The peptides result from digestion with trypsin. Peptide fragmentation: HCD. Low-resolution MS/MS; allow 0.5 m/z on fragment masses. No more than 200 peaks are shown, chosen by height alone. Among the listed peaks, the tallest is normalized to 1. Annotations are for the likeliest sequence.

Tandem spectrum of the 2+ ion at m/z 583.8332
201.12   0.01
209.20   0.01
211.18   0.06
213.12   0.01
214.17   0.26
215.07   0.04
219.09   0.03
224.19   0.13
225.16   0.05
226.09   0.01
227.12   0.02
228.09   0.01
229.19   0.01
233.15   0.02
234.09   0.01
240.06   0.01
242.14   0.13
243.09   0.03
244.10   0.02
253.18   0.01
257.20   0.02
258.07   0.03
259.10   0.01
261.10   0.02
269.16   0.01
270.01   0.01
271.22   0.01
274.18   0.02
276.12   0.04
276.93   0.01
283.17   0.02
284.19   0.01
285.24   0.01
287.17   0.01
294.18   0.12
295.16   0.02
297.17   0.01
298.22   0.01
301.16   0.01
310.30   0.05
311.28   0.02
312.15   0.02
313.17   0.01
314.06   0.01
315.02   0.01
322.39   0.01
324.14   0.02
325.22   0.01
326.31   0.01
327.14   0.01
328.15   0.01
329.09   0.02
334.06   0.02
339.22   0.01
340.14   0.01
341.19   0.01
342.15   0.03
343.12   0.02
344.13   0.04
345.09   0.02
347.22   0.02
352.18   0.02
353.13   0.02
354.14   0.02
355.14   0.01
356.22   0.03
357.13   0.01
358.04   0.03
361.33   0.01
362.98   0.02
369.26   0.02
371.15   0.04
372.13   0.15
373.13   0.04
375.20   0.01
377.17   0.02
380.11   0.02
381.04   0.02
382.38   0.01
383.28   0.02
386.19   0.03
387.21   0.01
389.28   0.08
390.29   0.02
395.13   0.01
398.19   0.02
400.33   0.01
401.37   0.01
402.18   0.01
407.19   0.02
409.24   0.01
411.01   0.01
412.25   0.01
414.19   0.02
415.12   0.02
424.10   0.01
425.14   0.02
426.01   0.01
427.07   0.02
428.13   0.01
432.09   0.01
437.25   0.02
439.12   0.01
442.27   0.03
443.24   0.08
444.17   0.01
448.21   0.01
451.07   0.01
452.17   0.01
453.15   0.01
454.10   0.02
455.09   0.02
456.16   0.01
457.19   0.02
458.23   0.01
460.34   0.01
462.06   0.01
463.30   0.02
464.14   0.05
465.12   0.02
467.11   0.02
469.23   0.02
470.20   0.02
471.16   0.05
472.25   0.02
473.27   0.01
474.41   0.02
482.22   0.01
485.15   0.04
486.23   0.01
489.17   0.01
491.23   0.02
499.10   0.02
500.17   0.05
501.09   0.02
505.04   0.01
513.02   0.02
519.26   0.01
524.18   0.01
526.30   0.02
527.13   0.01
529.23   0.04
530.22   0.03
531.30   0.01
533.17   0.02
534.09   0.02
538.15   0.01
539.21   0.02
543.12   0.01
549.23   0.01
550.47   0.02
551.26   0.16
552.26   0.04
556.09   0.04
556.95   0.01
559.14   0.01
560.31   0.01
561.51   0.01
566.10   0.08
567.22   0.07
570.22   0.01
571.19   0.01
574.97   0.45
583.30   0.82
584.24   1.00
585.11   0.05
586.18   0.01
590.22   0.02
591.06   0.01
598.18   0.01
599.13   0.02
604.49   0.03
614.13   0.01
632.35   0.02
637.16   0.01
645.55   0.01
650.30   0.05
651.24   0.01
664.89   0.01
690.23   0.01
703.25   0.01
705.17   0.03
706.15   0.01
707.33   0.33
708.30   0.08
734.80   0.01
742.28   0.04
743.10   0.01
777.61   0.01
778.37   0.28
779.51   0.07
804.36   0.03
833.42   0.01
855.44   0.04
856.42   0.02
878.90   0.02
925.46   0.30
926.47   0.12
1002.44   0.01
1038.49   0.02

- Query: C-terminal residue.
  K = lysine.

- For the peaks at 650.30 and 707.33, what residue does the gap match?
  That is a gap of 57.03, so it matches glycine (G) (residue mass 57.02).

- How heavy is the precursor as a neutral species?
  The neutral mass is 1165.652 Da, from (m/z − 1.00728) × 2.

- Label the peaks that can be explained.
  214.17 → a2
224.19 → b2-H2O
242.14 → b2
294.18 → y2
371.15 → b3-H2O
372.13 → b3-NH3
373.13 → b3-NH3+i
407.19 → y3
443.24 → b4-NH3
444.17 → b4-NH3+i
464.14 → y4
500.17 → b5-NH3
501.09 → b5-NH3+i
551.26 → y5
552.26 → y5+i
574.97 → prec-H2O²⁺
650.30 → y6
651.24 → y6+i
707.33 → y7
708.30 → y7+i
742.28 → b8-H2O
743.10 → b8-H2O+i
778.37 → y8
779.51 → y8+i
855.44 → b9-H2O
925.46 → y9
926.47 → y9+i

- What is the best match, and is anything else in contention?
  QLFAGVSGLFK
Posterior probability: 0.99

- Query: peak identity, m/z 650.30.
  mz=650.30; ion=y6; description=the last 6 residues (VSGLFK), charge 1+

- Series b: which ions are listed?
  b2.

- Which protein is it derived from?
  Polyketide synthase PksJ (pksJ, P40806), residues 2768 to 2778.